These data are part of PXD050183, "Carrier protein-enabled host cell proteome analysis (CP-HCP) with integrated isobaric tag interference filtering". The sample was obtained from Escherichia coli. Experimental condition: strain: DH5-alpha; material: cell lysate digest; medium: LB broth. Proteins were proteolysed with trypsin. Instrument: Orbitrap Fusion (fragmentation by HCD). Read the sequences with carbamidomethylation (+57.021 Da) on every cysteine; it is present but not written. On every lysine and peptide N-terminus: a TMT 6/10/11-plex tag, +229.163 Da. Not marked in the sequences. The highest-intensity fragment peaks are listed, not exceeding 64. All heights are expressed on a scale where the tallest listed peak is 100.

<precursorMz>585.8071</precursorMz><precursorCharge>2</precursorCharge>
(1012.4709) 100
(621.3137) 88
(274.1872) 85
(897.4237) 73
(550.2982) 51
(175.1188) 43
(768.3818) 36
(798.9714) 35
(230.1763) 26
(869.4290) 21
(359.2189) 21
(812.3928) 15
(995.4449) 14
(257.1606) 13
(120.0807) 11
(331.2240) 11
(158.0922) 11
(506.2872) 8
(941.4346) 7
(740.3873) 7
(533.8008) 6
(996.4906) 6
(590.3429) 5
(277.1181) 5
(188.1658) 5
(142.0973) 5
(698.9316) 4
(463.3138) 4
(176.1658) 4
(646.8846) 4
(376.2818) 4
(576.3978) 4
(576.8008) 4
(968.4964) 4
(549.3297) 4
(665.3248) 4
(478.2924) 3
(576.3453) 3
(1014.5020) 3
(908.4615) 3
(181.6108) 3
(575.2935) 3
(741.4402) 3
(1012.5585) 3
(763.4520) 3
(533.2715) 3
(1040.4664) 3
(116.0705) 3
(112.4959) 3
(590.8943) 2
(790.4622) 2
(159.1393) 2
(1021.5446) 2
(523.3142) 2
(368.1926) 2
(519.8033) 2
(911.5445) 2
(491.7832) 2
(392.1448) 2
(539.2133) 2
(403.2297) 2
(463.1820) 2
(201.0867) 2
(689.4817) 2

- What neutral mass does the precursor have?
  Using (m/z − 1.00728) × 2, the mass is 1169.600 Da.

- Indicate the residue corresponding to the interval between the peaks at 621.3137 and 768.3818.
  Peak-to-peak difference 147.0681; matches phenylalanine (F), residue mass 147.0684.

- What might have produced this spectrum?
  #1 EFDFEVR	fairly confident, 95%

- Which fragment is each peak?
  b3 at 621.31, y2 at 274.19, b5 at 897.42, y4 at 550.30, y1 at 175.12, b4 at 768.38, a5 at 869.43, b1 at 359.22, y6 at 812.39, y2-17 at 257.16, imm F at 120.08, a1 at 331.22, y1-17 at 158.09, b2 at 506.29, a4 at 740.39, b6 at 996.49, int. FE at 277.12, precursor-18^2 at 576.80, a6 at 968.50, y5 at 665.32, a2 at 478.29, y4-17 at 533.27, int. DFE at 392.14, int. FDFE at 539.21, y3 at 403.23

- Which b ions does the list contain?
  b1, b2, b3, b4, b5 and b6.

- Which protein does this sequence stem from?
  Serine--tRNA ligase (serS, P0A8L3), residues 131 to 137.